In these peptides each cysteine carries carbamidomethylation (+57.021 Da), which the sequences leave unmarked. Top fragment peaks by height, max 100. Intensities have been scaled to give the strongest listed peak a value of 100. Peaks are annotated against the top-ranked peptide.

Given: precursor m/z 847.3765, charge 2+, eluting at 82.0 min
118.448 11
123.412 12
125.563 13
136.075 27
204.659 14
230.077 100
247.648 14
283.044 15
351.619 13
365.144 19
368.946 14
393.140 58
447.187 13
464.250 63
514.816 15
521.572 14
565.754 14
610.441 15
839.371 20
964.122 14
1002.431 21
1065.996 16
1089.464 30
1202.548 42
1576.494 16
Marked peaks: 464.25 = y(4) | 839.37 = y(7) +TCN | 1002.43 = y(8) +Y | 1089.46 = y(9) +S | 1202.55 = y(10) +L | 230.08 = b(2) +DN | 393.14 = b(3) +Y | 365.14 = a(3) | 136.08 = imm(Y)
Proposed peptide: DNYVLSYTCNPGYK (firm)
Elemental formula: C75H108N18O25S
Calculated mass: 1692.7454 Da
Share of listed intensity explained: 63%
Cleavages seen: 7 of 13
Protein's organism: Sparus aurata
Order not fixed by the main ion series: D1-N2, T8-N10, P11-K14

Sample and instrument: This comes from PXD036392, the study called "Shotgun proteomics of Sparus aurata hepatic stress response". The sample analysed here came from Sparus aurata. Sample details: material: liver; trial: net handling; time: 45 days. The peptides result from digestion with trypsin. Acquired on Q Exactive.